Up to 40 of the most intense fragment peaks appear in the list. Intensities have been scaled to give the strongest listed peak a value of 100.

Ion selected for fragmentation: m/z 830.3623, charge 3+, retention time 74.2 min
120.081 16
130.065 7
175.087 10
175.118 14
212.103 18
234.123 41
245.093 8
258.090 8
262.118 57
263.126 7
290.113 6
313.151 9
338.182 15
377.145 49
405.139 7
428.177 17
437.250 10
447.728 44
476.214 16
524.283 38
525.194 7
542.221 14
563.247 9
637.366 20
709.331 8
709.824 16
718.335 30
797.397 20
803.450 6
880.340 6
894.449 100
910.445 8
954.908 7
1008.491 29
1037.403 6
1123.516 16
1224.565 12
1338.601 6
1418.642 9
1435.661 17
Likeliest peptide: NFDVSW[Oxidation]DSSPNTDNPC[Carbamidomethyl]LSVYR, 0.70
Neutral mass: 2488.065 Da
Peak assignments: 894.45 y7 | 262.12 b2 | 377.15 b3 | 447.73 y7(2+) | 234.12 a2 | 524.28 y4 | 718.34 y12(2+) | 1008.49 y8 | 637.37 y5 | 797.40 y6 | 212.10 internal-PN | 1435.66 y12 | 428.18 internal-PNTD | 120.08 immonium F | 709.82 y12-NH3(2+) | 476.21 b4 | 1123.52 y9 | 338.18 y2 | 175.12 y1 | 542.22 internal-PNTDN | 1224.57 y10 | 437.25 y3 | 1418.64 y12-NH3 | 313.15 internal-PNT | 563.25 b5 | 709.33 y12-H2O(2+) | 245.09 b2-NH3 | 258.09 internal-PC[Carbamidomethyl] | 405.14 internal-SW[Oxidation]D | 954.91 y16-H2O(2+) | 1338.60 y11 | 290.11 internal-SW[Oxidation] | 880.34 b7

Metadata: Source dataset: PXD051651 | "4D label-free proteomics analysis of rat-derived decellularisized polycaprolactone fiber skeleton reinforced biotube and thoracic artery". The sample originates from Rattus norvegicus. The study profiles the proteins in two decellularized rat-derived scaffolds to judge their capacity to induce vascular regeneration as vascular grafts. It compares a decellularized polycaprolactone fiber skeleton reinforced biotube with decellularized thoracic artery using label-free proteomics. Sample conditions: material: decellularized polycaprolactone fiber reinforced biotube. The digest was prepared with trypsin. The fragmentation method was HCD, and the measurements were made on Orbitrap Fusion.